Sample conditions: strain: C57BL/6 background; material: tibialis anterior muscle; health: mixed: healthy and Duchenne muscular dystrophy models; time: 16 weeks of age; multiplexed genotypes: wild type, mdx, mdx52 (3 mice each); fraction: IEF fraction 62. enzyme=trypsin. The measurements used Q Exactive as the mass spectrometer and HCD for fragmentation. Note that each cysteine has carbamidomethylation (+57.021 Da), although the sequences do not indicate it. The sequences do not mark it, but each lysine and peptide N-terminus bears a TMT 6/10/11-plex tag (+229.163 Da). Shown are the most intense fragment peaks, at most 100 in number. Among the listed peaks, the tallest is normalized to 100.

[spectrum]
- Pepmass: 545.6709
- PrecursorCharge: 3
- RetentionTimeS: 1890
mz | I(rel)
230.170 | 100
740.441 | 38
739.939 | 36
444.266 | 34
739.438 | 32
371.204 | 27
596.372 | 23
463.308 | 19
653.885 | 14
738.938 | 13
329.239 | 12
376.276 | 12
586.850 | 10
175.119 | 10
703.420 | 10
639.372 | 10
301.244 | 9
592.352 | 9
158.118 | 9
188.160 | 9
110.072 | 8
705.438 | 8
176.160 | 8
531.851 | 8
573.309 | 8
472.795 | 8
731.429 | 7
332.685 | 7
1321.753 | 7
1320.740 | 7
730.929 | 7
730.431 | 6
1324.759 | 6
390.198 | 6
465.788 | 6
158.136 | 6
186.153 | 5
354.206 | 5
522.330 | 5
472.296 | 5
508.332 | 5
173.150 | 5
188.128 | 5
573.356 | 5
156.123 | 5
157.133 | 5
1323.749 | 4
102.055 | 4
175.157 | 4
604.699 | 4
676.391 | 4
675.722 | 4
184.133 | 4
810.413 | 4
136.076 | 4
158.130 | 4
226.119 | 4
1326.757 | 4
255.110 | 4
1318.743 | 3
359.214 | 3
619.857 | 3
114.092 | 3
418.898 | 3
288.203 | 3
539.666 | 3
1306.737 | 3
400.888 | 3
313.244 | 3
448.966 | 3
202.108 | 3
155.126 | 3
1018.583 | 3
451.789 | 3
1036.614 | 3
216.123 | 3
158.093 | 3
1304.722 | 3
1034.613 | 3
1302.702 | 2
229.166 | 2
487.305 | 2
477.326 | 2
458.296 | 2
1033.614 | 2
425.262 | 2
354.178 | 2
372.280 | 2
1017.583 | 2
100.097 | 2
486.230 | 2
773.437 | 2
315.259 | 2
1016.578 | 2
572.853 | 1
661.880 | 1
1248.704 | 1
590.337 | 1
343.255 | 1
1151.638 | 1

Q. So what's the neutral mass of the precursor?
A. 1633.991 Da, found by subtracting 1.00728 from the m/z and multiplying the difference by 3.

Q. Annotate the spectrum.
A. whole tag 230.170, b2 444.266, y6++ 596.372, y2 463.308, y7++ 653.885, b1 329.239, y1 376.276, b6++ 586.850, a1 301.244, y3 592.352, y4 705.438, y5++ 531.851, b3 573.309, b4++ 465.788, b5++ 522.330, E immonium 102.055, precursor-H2O+++ 539.666

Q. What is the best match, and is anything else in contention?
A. VDEKLESK
ID confidence: 0.99